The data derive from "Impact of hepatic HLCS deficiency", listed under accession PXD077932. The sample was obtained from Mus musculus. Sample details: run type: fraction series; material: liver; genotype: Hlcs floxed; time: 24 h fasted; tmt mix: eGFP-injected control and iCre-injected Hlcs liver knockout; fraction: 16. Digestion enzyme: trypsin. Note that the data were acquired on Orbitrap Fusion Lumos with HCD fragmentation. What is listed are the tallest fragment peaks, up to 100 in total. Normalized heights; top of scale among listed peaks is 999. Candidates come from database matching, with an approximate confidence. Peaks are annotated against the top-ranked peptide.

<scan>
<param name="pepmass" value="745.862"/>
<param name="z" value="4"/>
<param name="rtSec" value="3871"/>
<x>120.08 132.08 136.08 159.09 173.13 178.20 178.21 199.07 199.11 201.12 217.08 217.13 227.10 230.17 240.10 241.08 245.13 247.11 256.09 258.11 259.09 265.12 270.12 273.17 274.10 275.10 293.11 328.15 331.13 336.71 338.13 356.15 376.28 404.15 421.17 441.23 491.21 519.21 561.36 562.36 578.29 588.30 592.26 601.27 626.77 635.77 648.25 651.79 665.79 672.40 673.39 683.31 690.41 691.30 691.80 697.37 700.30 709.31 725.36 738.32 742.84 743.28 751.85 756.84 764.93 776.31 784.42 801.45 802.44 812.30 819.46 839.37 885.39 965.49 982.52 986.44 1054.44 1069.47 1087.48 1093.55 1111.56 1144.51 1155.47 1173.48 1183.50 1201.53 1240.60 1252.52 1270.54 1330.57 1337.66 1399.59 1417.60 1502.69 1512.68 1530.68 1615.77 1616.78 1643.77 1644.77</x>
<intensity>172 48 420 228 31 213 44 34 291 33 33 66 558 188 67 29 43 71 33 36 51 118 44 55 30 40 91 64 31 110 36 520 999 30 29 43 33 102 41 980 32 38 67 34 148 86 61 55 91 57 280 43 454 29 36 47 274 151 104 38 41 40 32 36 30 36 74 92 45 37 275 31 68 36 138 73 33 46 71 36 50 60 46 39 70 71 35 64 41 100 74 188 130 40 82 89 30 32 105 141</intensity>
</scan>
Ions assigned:
| m/z | ion |
|---|---|
| 376.28 | y1 |
| 562.36 | y2 |
| 690.41 | y3 |
| 819.46 | y4 |
| 982.52 | y5 |
| 1111.56 | y6 |
| 1240.60 | y7 |
| 1337.66 | y8 |
| 245.13 | b2 |
| 588.30 | b5 |
| 725.36 | b6 |
| 885.39 | b7 |
| 986.44 | b8 |
| 1087.48 | b9 |
| 1144.51 | b10 |
| 1201.53 | b11 |
| 601.27 | b11²⁺ |
| 1330.57 | b12 |
| 665.79 | b12²⁺ |
| 1417.60 | b13 |
| 709.31 | b13²⁺ |
| 1530.68 | b14 |
| 1643.77 | b15 |
| 273.17 | y2-NH3²⁺ |
| 672.40 | y3-H2O |
| 673.39 | y3-NH3 |
| 801.45 | y4-H2O |
| 965.49 | y5-NH3 |
| 1093.55 | y6-H2O |
| 1069.47 | b9-H2O |
| 592.26 | b11-H2O²⁺ |
| 1399.59 | b13-H2O |
| 700.30 | b13-H2O²⁺ |
| 1512.68 | b14-H2O |
| 756.84 | b14-H2O²⁺ |
| 217.13 | a2 |
| 697.37 | a6 |
| 1502.69 | a14 |
| 1615.77 | a15 |
| 173.13 | internal SL-CO |
| 199.07 | internal ES-H2O |
| 199.11 | internal PT |
| 201.12 | internal SL |
| 217.08 | internal ES |
| 227.10 | internal PE |
| 240.10 | internal EQ-H2O |
| 241.08 | internal EE-H2O |
| 256.09 | internal GES-H2O |
| 258.11 | internal EQ |
| 259.09 | internal EE |
| 265.12 | internal EY-CO |
| 274.10 | internal GES |
| 275.10 | internal EY-H2O |
| 293.11 | internal EY |
| 331.13 | internal GGES |
| 338.13 | internal PEE-H2O |
| 356.15 | internal PEE |
| 421.17 | internal YEQ |
| 441.23 | internal PTLE |
| 519.21 | internal PEEY |
| 578.29 | internal PTLEH |
| 648.25 | internal PEEYE |
| 738.32 | internal PTLEHC(cam) |
| 776.31 | internal PEEYEQ |
| 120.08 | immonium F |
| 136.08 | immonium Y |
| 159.09 | immonium W |
| 230.17 | cleaved tag |
| 1616.78 | a15+i |
| 1644.77 | b15+i |
Candidate: FPTLEHC(cam)TTGGESLLPEEYEQWK(tmt), 0.99
Monoisotopic mass: 2979.4163 Da | Matched intensity: 84% | Protein's organism: Mus musculus | Residues the ladder does not order: F1-P2, T3-E5